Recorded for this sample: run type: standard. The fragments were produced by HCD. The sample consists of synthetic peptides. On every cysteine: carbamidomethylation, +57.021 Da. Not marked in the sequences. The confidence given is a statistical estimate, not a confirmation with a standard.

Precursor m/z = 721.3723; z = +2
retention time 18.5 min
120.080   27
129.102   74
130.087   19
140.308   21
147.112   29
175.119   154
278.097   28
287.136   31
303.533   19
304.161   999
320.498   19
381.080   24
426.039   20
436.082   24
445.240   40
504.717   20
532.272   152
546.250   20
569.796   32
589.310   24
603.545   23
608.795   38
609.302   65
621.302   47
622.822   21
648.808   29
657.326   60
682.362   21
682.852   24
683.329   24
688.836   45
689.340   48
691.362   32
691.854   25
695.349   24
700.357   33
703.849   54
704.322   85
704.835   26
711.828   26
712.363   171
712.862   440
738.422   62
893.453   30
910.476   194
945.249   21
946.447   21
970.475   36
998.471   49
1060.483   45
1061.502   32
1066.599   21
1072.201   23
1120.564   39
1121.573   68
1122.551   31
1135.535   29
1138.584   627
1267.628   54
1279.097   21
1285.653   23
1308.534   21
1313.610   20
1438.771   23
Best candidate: KPRNLEGDLDER (confident, 99%)
Chemical formula: C59H100N20O22
Matched intensity: 71%
Bonds covered: 8 of 11
Annotation:
- y1, 175.119
- y2, 304.161
- y4, 532.272
- y6, 704.322
- y8, 946.447
- y9, 1060.483
- y10^2, 608.795
- y11^2, 657.326
- b6, 738.422
- b8, 910.476
- b10, 1138.584
- b10^2, 569.796
- b11, 1267.628
- y2-NH3, 287.136
- y11-NH3^2, 648.808
- b8-NH3, 893.453
- b10-H2O, 1120.564
- parent-H2O^2, 712.363
- parent-NH3^2, 712.862